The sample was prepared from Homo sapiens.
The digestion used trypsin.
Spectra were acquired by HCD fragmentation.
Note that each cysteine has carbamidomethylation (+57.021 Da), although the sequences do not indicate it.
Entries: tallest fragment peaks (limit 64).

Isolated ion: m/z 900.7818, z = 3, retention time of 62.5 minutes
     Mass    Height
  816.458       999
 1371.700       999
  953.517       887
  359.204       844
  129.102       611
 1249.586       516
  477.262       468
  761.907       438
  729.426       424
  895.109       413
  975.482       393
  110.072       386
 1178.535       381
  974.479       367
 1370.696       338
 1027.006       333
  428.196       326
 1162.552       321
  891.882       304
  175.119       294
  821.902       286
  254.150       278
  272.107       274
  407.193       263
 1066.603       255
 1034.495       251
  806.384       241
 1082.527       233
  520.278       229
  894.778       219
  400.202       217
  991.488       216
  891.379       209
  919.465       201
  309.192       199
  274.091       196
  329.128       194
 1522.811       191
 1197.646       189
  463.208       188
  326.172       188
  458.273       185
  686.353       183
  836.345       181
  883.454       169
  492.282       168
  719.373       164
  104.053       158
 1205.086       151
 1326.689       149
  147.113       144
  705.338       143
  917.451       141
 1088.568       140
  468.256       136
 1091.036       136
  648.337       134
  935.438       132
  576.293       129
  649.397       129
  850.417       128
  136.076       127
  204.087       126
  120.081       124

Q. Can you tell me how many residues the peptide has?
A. Number of residues: 24.

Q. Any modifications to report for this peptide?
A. No.

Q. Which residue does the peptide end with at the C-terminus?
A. R, arginine.

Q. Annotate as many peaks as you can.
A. y1 +R = 175.119; y3 +PS = 359.204; y4 +V = 458.273; y7 +GTL = 729.426; y8 +S = 816.458; y9 +H = 953.517; y9^2 = 477.262; y10 +L = 1066.603; y11 +M = 1197.646; y12 +E = 1326.689; y14 +PV = 1522.811; y14^2 = 761.907; y16^2 +NE = 883.454; y18^2 +TD = 991.488; y19^2 +A = 1027.006; y20^2 +Q = 1091.036; y22^2 +DI = 1205.086; b3 +KYD = 407.193; b4 +I = 520.278; b5 +Q = 648.337; b6 +A = 719.373; b10 = 1178.535; y9-18^2 = 468.256; y20-17^2 = 1082.527; a4 = 492.282; p-18^3 = 894.778; p-17^3 = 895.109; EPV internal = 326.172; imm. M = 104.053; imm. H = 110.072; imm. Y = 136.076

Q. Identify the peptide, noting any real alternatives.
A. KYDIQATDNEPVEMLHSGTLVPSR
Probability correct: 99%
Could also be: none found

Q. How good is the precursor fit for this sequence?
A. Calc. m/z 900.7814, error +0.4 ppm.

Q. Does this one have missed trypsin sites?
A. Cleavage did not occur after K1; the total is 1.

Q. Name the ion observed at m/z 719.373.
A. The signal at m/z 719.373 corresponds to b6, namely the first 6 residues (KYDIQA), charge 1+.

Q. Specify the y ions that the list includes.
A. y1, y3, y4, y7, y8, y9, y10, y11, y12, y14, y16, y18, y19, y20 and y22.